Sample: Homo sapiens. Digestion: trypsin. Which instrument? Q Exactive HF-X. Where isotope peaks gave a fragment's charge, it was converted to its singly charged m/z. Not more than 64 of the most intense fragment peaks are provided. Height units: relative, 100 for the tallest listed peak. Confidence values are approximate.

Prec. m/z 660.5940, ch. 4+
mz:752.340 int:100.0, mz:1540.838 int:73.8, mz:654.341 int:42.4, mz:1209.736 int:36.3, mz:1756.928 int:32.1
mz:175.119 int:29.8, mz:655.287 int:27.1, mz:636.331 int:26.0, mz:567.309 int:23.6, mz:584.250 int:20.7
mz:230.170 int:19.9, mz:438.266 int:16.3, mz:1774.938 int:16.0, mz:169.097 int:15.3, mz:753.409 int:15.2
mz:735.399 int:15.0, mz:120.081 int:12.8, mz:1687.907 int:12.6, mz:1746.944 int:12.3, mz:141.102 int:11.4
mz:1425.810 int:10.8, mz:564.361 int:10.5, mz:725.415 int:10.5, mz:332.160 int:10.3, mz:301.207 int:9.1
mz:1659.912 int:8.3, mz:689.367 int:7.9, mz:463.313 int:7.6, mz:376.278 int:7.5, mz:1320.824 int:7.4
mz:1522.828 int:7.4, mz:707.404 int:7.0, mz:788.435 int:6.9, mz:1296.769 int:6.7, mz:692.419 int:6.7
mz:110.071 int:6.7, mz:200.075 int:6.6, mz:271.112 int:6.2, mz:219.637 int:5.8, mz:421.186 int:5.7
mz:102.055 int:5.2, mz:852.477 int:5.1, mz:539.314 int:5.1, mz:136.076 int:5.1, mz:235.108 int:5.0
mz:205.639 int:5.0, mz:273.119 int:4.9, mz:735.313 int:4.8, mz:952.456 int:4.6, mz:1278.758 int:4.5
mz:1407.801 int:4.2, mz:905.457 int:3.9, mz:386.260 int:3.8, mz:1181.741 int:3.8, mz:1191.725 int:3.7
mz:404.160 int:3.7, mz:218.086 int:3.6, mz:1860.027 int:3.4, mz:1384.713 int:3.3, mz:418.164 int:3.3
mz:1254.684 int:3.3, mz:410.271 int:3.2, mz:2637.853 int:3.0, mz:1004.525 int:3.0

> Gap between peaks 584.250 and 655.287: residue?
It works out to 71.037, which fits alanine (A) (residue mass 71.037).

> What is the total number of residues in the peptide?
Its length is 19 residues.

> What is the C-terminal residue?
R, that is, arginine.

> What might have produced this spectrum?
* [+229.1629]-AHESVVK[+229.1629]SEDFSLPAYMDR (secure, 99%)

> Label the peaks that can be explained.
175.119	y1
421.186	y3
584.250	y4
655.287	y5
752.340	y6
952.456	y8
301.207	b1
438.266	b2
219.637	b2++
567.309	b3
654.341	b4
753.409	b5
852.477	b6
1209.736	b7
1296.769	b8
1425.810	b9
1540.838	b10
1687.907	b11
1774.938	b12
273.119	y2-NH3
404.160	y3-NH3
735.313	y6-NH3
636.331	b4-H2O
735.399	b5-H2O
1191.725	b7-H2O
1278.758	b8-H2O
1407.801	b9-H2O
1522.828	b10-H2O
1756.928	b12-H2O
410.271	a2
539.314	a3
725.415	a5
1181.741	a7
1659.912	a11
1746.944	a12
141.102	int(PA-CO)
169.097	int(PA)
235.108	int(FS)
332.160	int(PAY)
689.367	int(K[+229.1629]SED)
102.055	imm(E)
110.071	imm(H)
120.081	imm(F)
136.076	imm(Y)
230.170	intact tag